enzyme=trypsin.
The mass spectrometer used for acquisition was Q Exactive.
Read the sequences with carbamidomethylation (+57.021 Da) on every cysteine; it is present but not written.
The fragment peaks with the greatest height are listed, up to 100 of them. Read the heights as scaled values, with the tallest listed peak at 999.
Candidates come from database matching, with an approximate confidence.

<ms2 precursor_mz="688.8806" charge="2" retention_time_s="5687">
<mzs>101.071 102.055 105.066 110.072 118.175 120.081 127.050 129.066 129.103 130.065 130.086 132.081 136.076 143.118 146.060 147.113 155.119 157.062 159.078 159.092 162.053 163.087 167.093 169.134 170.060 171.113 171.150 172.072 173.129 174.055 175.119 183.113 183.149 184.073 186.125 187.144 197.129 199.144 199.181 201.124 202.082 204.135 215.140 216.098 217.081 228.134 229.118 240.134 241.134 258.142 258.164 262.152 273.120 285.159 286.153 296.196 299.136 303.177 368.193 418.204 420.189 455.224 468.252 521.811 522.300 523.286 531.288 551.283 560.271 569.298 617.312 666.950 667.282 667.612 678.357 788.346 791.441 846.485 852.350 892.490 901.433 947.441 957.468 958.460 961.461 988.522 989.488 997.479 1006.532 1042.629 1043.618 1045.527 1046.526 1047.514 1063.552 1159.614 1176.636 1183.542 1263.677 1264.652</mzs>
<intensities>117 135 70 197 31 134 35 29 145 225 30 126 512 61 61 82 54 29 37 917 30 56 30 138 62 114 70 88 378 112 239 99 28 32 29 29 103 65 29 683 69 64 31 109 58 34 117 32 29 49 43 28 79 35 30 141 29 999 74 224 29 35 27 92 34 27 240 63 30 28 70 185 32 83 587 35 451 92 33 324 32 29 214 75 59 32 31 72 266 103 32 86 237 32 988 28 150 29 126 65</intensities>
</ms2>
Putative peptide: LSIGNTLFIDQR - firm
PTMs: none | Formula: C61H101N17O19 | Monoisotopic mass: 1375.7460 Da | Error: +0.5 ppm | Share of listed intensity explained: 56% | Cleavages seen: 11 of 11 | Precursor neutral mass: 1375.747 Da
Explained peaks: imm(Q) = 101.071 | imm(F) = 120.081 | internal IG-CO = 143.118 | internal IG = 171.113 | internal GN = 172.072 | a2 = 173.129 | y1 = 175.119 | b2-H2O = 183.113 | internal TL-CO = 187.144 | internal TL-H2O = 197.129 | b2 = 201.124 | internal TL = 215.140 | internal NT = 216.098 | internal ID = 229.118 | internal GNT = 273.120 | y2-NH3 = 286.153 | b3-H2O = 296.196 | y2 = 303.177 | y3 = 418.204 | y4 = 531.288 | b6-NH3 = 569.298 | y5 = 678.357 | y6 = 791.441 | y7 = 892.490 | y8-H2O = 988.522 | y8 = 1006.532 | y9-NH3 = 1046.526 | y9 = 1063.552 | y10-NH3 = 1159.614 | y10 = 1176.636 | y11 = 1263.677